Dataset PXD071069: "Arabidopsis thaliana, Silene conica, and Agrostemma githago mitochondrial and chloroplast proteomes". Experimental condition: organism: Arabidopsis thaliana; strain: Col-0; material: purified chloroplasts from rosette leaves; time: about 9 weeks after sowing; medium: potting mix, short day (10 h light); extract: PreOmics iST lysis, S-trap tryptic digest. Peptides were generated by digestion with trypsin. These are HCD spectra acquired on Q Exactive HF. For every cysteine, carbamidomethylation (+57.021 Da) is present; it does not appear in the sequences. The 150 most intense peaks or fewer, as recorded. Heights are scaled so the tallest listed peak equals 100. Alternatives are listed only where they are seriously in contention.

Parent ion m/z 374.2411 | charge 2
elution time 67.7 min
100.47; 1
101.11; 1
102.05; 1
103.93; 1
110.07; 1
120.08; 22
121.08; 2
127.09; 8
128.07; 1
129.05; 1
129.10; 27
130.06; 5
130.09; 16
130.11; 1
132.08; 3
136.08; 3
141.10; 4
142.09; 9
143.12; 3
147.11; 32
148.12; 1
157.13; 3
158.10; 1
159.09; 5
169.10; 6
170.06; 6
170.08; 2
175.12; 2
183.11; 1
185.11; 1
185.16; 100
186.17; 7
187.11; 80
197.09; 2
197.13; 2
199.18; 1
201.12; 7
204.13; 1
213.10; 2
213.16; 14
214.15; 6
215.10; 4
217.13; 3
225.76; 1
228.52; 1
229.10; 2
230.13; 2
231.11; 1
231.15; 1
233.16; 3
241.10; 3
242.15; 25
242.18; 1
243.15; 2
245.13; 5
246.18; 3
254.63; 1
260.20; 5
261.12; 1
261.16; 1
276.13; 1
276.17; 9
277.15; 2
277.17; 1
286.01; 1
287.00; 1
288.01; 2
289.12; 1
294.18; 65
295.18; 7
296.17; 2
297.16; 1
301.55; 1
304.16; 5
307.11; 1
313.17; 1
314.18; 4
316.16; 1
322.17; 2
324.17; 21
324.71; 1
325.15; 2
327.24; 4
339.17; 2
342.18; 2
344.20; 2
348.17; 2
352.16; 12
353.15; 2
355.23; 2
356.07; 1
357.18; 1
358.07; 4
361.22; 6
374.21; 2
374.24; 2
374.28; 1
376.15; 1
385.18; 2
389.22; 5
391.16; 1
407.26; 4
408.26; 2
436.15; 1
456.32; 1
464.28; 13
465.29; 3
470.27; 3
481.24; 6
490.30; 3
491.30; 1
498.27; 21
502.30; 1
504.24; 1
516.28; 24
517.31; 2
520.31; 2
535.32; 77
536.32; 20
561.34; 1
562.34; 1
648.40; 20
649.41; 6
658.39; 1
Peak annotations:
m/z 147.11: y1
m/z 294.18: y2
m/z 407.26: y3
m/z 464.28: y4
m/z 535.32: y5
m/z 648.40: y6
m/z 324.71: y6^2
m/z 213.16: b2
m/z 129.10: y1-H2O
m/z 130.09: y1-NH3
m/z 276.17: y2-H2O
m/z 277.15: y2-NH3
m/z 185.16: a2
m/z 374.24: p^2
m/z 233.16: int(IF-CO)
m/z 242.15: int(IAG)
m/z 261.16: int(IF)
m/z 355.23: int(IAGI)
m/z 389.22: int(AGIF)
m/z 101.11: imm K
m/z 120.08: imm F
m/z 121.08: imm F M+1
m/z 130.11: y1-H2O M+1
m/z 148.12: y1 M+1
m/z 186.17: a2 M+1
m/z 243.15: int(IAG) M+1
m/z 277.17: y2-H2O M+1
m/z 295.18: y2 M+1
m/z 408.26: y3 M+1
m/z 465.29: y4 M+1
m/z 536.32: y5 M+1
m/z 649.41: y6 M+1
Candidate: VIAGIFK
Confidence in the match: 99%
Elemental formula: C37H62N8O8
Calculated monoisotopic mass: 746.4691 Da
Order taken from the database: none